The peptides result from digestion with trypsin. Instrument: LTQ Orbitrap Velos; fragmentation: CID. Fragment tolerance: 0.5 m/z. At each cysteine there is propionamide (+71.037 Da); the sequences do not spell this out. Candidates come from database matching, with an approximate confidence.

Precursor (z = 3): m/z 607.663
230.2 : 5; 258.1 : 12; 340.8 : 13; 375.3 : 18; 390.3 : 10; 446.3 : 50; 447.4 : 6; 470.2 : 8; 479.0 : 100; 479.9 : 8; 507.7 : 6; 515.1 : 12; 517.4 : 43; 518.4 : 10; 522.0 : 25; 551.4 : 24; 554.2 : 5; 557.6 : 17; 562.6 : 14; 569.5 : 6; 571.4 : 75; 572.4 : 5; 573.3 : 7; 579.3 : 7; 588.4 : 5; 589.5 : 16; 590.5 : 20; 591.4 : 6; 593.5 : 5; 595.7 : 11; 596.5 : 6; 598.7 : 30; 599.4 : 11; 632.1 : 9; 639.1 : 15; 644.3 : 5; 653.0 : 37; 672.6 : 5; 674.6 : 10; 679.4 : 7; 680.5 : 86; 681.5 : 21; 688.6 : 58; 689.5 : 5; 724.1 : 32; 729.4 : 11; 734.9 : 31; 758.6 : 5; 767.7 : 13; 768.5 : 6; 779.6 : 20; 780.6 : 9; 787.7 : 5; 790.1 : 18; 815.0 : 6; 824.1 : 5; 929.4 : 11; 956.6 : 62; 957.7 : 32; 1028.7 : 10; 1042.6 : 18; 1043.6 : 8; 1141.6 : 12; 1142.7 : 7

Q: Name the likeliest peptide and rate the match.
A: {"IEDSQKDLLVYAASLR": "99%"}

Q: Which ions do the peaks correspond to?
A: y6 at 680.5; b10 2+ at 571.4; b12 2+ at 688.6; y4 at 446.3; y5 at 517.4; b11 2+ at 653.0; b13 2+ at 724.1; b9 2+ at 522.0; y6 isotope at 681.5; y7 at 779.6; y14 2+ at 790.1; b9 at 1042.6; y3 at 375.3; b10-H2O 2+ at 562.6; y6 2+ at 340.8; b14 2+ at 767.7; b10 at 1141.6; b8 at 929.4; y5 isotope at 518.4; y7 2+ at 390.3; y7 isotope at 780.6; b9 isotope at 1043.6; b10 isotope at 1142.7; b5 at 573.3; b12-H2O 2+ at 679.4; y4 isotope at 447.4; b15-H2O 2+ at 815.0; b15 2+ at 824.1; b14-H2O 2+ at 758.6

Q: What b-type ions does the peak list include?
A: b5, b8, b9, b10, b11, b12, b13, b14 and b15.

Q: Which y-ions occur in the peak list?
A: y3, y4, y5, y6, y7 and y14.

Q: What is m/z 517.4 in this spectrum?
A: The ion observed at m/z 517.4 is y5. It represents the last 5 residues (AASLR), charge 1+.

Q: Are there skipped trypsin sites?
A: 1 altogether: after K6.